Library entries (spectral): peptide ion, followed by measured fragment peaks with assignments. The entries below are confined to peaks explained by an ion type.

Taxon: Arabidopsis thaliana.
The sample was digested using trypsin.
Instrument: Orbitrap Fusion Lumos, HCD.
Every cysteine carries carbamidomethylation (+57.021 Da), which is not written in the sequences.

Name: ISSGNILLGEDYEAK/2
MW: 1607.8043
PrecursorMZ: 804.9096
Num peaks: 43
147.112 3 y1
173.128 7 a2
183.112 5 b2-H2O
200.139 3 y2-H2O
201.123 9 b2
218.149 11 y2
259.103 8 int SGN
270.144 5 b3-H2O
285.155 3 int GNI
327.165 4 b4-H2O
329.182 4 y3-H2O
346.135 8 int SSGN
347.192 6 y3
372.187 7 int SGNI
431.224 7 a5
441.208 6 b5-H2O
442.192 25 b5-NH3
459.219 23 b5
510.255 13 y4
544.308 9 a6
554.292 8 b6-H2O
555.277 18 b6-NH3
572.303 24 b6
625.282 9 y5
657.392 4 a7
667.376 4 b7-H2O
668.361 10 b7-NH3
685.386 12 b7
754.324 7 y6
781.445 2 b8-NH3
793.335 2 y7-H2O
795.899 2 precursor-H2O^2
796.399 3 precursor-NH3^2
798.469 4 b8
811.345 92 y7
924.429 78 y8
1019.504 3 y9-H2O
1037.512 100 y9
1150.595 21 y10
1264.638 9 y11
1321.659 11 y12
1408.690 15 y13
1495.723 10 y14
Probability correct: 0.99